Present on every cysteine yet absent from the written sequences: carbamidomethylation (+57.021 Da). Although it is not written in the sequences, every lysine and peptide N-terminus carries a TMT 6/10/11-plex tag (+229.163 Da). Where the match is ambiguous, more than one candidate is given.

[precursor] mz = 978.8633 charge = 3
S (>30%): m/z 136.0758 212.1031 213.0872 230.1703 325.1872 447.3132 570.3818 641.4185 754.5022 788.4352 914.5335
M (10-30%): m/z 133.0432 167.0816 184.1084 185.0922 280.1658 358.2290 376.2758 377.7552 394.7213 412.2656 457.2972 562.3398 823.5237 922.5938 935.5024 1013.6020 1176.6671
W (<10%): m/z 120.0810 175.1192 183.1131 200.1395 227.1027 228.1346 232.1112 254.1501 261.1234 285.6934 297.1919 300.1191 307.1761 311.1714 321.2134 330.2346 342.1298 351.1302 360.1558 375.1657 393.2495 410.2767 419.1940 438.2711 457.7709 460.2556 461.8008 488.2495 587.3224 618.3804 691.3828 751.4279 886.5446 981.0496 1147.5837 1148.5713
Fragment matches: 120.0810 [imm F], 133.0432 [imm C(cam)], 136.0758 [imm Y], 167.0816 [int SP-H2O], 184.1084 [int PN-CO], 185.0922 [int SP], 200.1395 [int NL-CO], 212.1031 [int PN], 213.0872 [int PD], 227.1027 [int PE], 228.1346 [int NL], 230.1703 [intact tag], 261.1234 [int YP], 300.1191 [int SPD], 325.1872 [int PNL], 330.2346 [a1], 342.1298 [int PED], 358.2290 [b1], 360.1558 [int PDF], 375.1657 [int YPN], 376.2758 [y1], 394.7213 [y5^2], 438.2711 [int PNLL], 447.3132 [y2], 457.2972 [b2], 488.2495 [int YPNL], 562.3398 [y3], 570.3818 [b3], 641.4185 [b4], 691.3828 [y4], 754.5022 [b5], 788.4352 [y5], 886.5446 [a6], 914.5335 [b6], 935.5024 [y6], 1013.6020 [b7], 1147.5837 [y8], 1176.6671 [b8]
Candidate sequences:
1) QVLALCVYPNLLSSPDFPEDAK, confident
Molecular formula: C128[13C]8H214N28[15N]2O39S | Protein's organism: Mus musculus

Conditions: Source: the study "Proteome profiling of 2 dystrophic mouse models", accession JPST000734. Material from Mus musculus was analysed. Sample details: strain: C57BL/6 background; material: tibialis anterior muscle; health: mixed: healthy and Duchenne muscular dystrophy models; multiplexed genotypes: wild type, mdx, mdx52 (3 mice each); fraction: IEF fraction 24. Enzymatic digestion was performed using trypsin. Fragment spectra were generated by HCD and measured on Q Exactive.